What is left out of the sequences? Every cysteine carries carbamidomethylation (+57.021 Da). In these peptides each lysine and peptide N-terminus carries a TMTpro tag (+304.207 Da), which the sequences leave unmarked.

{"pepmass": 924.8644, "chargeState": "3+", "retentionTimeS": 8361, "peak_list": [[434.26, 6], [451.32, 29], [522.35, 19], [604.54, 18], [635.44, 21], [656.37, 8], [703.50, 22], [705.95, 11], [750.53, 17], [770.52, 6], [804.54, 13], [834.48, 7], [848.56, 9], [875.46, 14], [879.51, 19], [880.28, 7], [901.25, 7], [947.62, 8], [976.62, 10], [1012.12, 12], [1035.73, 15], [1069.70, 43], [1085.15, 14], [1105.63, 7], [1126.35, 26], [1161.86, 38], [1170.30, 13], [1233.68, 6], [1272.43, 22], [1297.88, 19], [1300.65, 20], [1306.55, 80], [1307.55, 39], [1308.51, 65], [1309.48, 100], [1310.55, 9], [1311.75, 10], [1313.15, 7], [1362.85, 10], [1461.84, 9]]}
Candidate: EGIVTATEQEVKEDIAK (0.99)
Mods: only the fixed ones; Molecular formula: C103[13C]21H209N23[15N]6O40; Precursor error: -0.9 ppm; Bond coverage: 15 of 16; From protein: Heat shock protein 75 kDa, mitochondrial (TRAP1, Q12931); Residues the ladder does not order: G2-I3
Peak assignments:
m/z 1069.70: b14++
m/z 1161.86: b16++
m/z 451.32: y1+
m/z 1126.35: b15++
m/z 703.50: b4+
m/z 635.44: y3+
m/z 879.51: y5+
m/z 522.35: y2+
m/z 604.54: b3+
m/z 750.53: y4+
m/z 1035.73: y13++
m/z 1085.15: y14++
m/z 875.46: b6+
m/z 1170.30: y16++
m/z 804.54: b5+
m/z 1012.12: b13++
m/z 705.95: y7++
m/z 976.62: b7+
m/z 1311.75: y6+
m/z 1362.85: b10+
m/z 1461.84: b11+
m/z 656.37: y6++
m/z 947.62: b12++
m/z 834.48: y9++
m/z 1105.63: b8+
m/z 770.52: y8++
m/z 1233.68: b9+
m/z 434.26: b1+

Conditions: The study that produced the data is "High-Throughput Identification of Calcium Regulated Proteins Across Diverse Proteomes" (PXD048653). The material is from Homo sapiens. Experimental condition: strain: HEK293T; material: cell lysate, soluble fraction after heating; treatment: thermal gradient 42-62 °C (PISA); fraction: 2. Proteolysis was carried out with trypsin. The peptide ions were fragmented by CID; the mass spectrometer was Orbitrap Eclipse. MS2 resolution: low (0.5 m/z tolerance).